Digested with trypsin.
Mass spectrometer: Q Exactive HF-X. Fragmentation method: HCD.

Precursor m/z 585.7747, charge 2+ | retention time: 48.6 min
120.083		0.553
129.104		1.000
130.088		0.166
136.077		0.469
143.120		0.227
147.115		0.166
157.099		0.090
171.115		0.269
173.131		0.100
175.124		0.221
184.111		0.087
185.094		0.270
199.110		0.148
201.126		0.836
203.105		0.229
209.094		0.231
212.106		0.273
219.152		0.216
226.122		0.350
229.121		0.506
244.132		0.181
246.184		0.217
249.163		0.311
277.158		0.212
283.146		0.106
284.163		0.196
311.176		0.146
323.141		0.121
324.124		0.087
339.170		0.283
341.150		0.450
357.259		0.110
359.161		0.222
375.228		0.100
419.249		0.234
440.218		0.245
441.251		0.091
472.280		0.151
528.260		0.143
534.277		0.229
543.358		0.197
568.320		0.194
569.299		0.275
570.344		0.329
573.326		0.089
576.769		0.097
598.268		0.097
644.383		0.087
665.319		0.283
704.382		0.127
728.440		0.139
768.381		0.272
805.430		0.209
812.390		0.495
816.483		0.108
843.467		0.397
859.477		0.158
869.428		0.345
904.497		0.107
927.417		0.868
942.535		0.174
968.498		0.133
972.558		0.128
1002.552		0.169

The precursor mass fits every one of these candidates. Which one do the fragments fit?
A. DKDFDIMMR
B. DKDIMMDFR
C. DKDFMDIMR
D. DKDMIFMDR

(C)

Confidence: very high, 99%
Ions assigned: Imm-F at 120.083, y(1) at 175.124, b(2)-H2O at 226.122, b(2) at 244.132, b(3)-H2O at 341.150, b(3) at 359.161, y(3) at 419.249, y(8)++ at 528.260, y(4) at 534.277, p-H2O++ at 576.769, y(5) at 665.319, y(6) at 812.390, y(7) at 927.417